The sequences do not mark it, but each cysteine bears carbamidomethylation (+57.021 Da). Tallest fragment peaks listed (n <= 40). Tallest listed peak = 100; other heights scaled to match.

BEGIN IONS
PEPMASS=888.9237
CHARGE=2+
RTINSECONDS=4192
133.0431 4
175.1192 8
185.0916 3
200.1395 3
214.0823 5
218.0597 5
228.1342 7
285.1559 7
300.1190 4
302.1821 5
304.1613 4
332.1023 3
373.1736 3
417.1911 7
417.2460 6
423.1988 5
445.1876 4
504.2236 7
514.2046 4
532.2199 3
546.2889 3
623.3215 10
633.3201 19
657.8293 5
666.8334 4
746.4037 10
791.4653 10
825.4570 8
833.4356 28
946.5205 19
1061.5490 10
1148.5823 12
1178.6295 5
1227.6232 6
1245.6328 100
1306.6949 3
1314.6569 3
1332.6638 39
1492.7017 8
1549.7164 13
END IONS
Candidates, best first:
1) GGIGCSPSDLSISELER (prob. 99%)
Molecular formula: C72H121N21O29S
Monoisotopic mass: 1775.8360 Da
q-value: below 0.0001
Residues the ladder does not order: G1-I3
Peak identities:
1245.6328 → y11
1332.6638 → y12
833.4356 → y7
946.5205 → y8
633.3201 → y5
1549.7164 → y14
1148.5823 → y10
623.3215 → y11++
746.4037 → y6
1061.5490 → y9
1492.7017 → y13
175.1192 → y1
228.1342 → b3
285.1559 → b4
504.2236 → a6
417.1911 → a5
417.2460 → y3
1227.6232 → y11-H2O
218.0597 → int. GC
657.8293 → y12-H2O++
133.0431 → immonium C(cam)
514.2046 → b6-H2O
304.1613 → y2
300.1190 → int. PSD
445.1876 → b5
666.8334 → y12++
546.2889 → y4
532.2199 → b6
1314.6569 → y12-H2O
185.0916 → int. SP
200.1395 → a3

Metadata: The sample is from Solanum lycopersicum. Recorded for this sample: strain: Micro-Tom; material: stamens from 10 mm floral buds. The protease here was trypsin. Instrument for these spectra: Q Exactive.